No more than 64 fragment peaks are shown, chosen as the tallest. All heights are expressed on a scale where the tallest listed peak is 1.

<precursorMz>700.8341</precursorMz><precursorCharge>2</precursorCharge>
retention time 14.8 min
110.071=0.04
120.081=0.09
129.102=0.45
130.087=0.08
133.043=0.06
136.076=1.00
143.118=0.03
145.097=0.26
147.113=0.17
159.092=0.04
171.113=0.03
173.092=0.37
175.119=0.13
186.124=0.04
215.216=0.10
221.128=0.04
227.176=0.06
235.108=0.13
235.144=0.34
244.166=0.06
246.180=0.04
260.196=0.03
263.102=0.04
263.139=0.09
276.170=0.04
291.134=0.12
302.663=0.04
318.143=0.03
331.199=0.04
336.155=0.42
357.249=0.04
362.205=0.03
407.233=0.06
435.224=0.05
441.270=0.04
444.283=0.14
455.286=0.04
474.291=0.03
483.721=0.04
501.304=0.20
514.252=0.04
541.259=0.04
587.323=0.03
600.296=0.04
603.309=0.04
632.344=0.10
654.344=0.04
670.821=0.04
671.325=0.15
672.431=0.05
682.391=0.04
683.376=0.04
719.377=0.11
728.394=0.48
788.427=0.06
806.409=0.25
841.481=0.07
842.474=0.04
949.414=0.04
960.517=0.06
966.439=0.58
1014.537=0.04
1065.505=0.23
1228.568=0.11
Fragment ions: y1 +K 147.11, y2 +I 260.20, y4 +PS 444.28, y5 +G 501.30, y6 +M 632.34, y7 +S 719.38, y8 +S 806.41, y9 +C[+57.0215] 966.44, y9^2 483.72, y10 +V 1065.51, y11 +Y 1228.57, b2 +TA 173.09, b3 +Y 336.16, b4 +V 435.22, y1-H2O 129.10, y1-NH3 130.09, y9-NH3 949.41, b3-H2O 318.14, a2 145.10, int(AY) 235.11, int(YV-CO) 235.14, int(YV) 263.14, C(cam) immonium 133.04, Y immonium 136.08
Possible identities:
- TAYVC[+57.0215]SSMGPSIK, probability 99%
PTMs: carbamidomethylation on C5
Elemental formula: C59H97N15O20S2
Precursor mass error: +4.3 ppm
Matched intensity: 68%
Backbone bonds with an ion: 10 of 12
Species: Brachypodium distachyon

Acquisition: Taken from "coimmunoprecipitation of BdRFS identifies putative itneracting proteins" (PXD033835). Organism(s): Brachypodium distachyon. Recorded for this sample: material: leaf; health: healthy; extract: co-immunoprecipitation eluate, in-gel trypsin digest. Digestion of the proteins employed trypsin. The fragmentation method was HCD, and the measurements were made on Q Exactive HF.